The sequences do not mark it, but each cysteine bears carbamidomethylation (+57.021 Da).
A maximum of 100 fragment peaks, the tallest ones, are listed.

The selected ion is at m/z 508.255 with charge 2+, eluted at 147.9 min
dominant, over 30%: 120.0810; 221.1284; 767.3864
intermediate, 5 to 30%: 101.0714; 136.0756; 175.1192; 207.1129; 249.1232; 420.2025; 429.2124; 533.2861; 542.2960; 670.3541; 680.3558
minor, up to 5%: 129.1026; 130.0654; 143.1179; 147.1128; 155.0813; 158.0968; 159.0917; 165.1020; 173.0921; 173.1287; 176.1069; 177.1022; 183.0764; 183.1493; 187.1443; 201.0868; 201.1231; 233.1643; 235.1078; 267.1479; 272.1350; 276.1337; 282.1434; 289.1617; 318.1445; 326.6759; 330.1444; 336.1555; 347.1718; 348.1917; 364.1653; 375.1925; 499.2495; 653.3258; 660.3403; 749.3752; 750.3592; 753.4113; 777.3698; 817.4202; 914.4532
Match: TFSFLMNR [99%]
Modified residues: none
Matched intensity: 76%
Protein: Rho guanine nucleotide exchange factor 28 (ARHGEF28, Q8N1W1)
Annotated peaks: y1 at 175.12, y2 at 289.16, y3 at 420.20, y4 at 533.29, y4++ at 267.15, y5 at 680.36, y6 at 767.39, y7 at 914.45, b2 at 249.12, b3 at 336.16, y2-NH3 at 272.14, y6-H2O at 749.38, y6-NH3 at 750.36, y6-H2O++ at 375.19, b3-H2O at 318.14, a2 at 221.13, precursor-H2O++ at 499.25, int(FS-CO) at 207.11, int(FS) at 235.11, int(SFL) at 348.19, Imm-F at 120.08

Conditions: Material from Homo sapiens was analysed. Protein digestion was performed with trypsin. Ion dissociation was performed by HCD.